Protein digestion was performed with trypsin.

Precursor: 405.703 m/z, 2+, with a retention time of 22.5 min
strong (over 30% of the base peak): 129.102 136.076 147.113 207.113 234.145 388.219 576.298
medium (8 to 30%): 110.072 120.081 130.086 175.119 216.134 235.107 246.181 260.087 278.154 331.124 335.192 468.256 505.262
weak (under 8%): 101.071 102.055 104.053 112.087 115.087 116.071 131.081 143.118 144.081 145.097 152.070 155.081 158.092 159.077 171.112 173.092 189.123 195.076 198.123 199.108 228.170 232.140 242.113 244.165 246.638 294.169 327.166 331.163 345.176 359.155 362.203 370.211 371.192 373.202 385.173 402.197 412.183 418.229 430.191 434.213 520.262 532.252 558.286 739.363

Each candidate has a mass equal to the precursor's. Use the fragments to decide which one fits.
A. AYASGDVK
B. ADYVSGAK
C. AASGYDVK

AYASGDVK, listed as A.

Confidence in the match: secure
Annotation:
  129.102 y1-H2O
  130.086 y1-NH3
  131.081 AS-CO internal
  136.076 Imm-Y
  147.113 y1
  159.077 AS internal
  207.113 a2
  228.170 y2-H2O
  235.107 b2
  246.181 y2
  260.087 SGD internal
  331.124 ASGD internal
  359.155 SGDV internal
  418.229 y4
  505.262 y5
  558.286 y6-H2O
  576.298 y6
  739.363 y7